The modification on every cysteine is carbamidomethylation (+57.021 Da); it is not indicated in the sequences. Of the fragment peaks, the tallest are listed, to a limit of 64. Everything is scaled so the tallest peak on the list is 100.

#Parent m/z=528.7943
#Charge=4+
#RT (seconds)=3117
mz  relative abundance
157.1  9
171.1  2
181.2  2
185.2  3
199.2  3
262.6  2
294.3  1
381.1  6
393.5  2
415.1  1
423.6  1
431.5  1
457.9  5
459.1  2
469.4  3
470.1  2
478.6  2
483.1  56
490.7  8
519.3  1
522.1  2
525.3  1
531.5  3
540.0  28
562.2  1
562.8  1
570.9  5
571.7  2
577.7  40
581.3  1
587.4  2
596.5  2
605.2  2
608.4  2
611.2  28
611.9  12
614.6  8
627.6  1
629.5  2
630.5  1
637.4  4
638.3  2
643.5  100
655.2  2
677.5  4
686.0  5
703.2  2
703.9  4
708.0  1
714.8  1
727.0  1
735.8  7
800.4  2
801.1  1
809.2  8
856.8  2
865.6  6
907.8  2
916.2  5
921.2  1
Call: AIPTLFVTEPEERRGAAVR
Match confidence: 99%
Formula: C93H154N28O28
Theoretical neutral mass: 2111.1487 Da
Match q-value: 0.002
Species: Pogona vitticeps
Order not shown by the fragments: A1-I2, T8-E9, P10-E12, R13-R19
Matched peaks:
393.5 y7 2+
570.9 y10 2+
381.1 y10 3+
686.0 y12 2+
735.8 y13 2+
490.7 y13 3+
809.2 y14 2+
540.0 y14 3+
865.6 y15 2+
577.7 y15 3+
916.2 y16 2+
185.2 b2
157.1 a2 or y1-H2O
611.2 y16 3+ or y6-H2O
643.5 b6 or y17 3+

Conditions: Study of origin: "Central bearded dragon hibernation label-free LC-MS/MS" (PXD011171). Sample origin: Pogona vitticeps. The proteins had been digested by trypsin. Instrument used: Orbitrap Fusion Lumos. Fragment m/z values are accurate only to about 0.5.